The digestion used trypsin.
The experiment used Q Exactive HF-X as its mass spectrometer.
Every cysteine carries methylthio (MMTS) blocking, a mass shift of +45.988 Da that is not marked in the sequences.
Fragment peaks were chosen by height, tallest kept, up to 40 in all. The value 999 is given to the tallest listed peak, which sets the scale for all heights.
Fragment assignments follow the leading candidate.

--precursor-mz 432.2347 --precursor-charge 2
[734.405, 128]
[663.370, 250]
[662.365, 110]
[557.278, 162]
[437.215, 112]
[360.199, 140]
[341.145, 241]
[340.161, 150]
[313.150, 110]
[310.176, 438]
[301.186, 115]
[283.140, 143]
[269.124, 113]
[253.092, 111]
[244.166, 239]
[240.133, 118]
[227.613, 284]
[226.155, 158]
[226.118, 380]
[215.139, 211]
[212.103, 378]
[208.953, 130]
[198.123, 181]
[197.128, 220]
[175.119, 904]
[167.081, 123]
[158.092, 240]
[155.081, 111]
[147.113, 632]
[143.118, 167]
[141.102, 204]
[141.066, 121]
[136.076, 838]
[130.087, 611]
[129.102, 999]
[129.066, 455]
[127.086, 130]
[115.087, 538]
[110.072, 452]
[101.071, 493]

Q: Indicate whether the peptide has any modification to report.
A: Nope.

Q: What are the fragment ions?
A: 147.113 = y1 +K, 310.176 = y2 +Y, 226.118 = b2 +PQ, 283.140 = b3 +G, 129.102 = y1-H2O, 130.087 = y1-NH3, 437.215 = b5-H2O, 198.123 = a2, 101.071 = imm Q, 136.076 = imm Y

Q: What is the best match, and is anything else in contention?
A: PQGTAVYK (prob. 0.95)

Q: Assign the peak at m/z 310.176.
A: Peak at m/z 310.176, assigned y2: the last 2 residues (YK), charge 1+.

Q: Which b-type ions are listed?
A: b2 and b3.

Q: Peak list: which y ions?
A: y1 and y2.